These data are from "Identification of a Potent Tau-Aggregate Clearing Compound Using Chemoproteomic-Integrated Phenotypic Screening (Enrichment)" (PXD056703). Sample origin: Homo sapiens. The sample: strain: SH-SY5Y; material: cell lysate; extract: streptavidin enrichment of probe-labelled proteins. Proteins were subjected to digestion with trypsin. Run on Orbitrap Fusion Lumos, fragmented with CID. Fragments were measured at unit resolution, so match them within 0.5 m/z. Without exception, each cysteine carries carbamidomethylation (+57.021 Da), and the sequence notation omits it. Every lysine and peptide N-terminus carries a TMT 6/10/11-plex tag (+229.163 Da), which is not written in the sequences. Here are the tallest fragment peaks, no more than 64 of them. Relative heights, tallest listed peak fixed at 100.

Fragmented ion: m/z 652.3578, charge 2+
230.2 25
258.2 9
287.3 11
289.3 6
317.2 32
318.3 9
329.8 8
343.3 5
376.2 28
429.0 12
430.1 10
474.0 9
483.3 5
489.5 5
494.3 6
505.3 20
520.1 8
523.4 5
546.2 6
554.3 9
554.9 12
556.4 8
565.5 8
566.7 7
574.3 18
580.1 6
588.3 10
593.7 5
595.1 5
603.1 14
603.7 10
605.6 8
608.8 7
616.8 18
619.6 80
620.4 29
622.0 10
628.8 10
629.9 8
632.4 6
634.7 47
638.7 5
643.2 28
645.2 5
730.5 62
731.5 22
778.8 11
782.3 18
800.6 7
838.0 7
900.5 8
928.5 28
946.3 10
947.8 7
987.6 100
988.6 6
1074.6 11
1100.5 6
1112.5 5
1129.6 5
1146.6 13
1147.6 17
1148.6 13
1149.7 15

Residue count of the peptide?
It contains 7 residues.

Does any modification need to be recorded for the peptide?
The answer is no.

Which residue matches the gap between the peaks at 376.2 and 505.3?
The difference is 129.1, which corresponds to glutamate (E), residue mass 129.0.

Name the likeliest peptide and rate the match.
SPCPQEK (good, 85%)

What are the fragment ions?
289.3,a1
317.2,b1
376.2,y1
494.3,y6^2+
505.3,y2
546.2,a3
556.4,b3-H2O
574.3,b3
643.2,precursor-H2O^2+
730.5,y4
731.5,y4 iso1
900.5,a6
928.5,b6
987.6,y6
988.6,y6 iso1

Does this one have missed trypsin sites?
No, none.

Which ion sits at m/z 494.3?
For m/z 494.3, the assignment is y6^2+: the last 6 residues (PCPQEK), charge 2+.

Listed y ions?
y1, y2, y4 and y6.

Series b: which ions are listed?
b1, b3 and b6.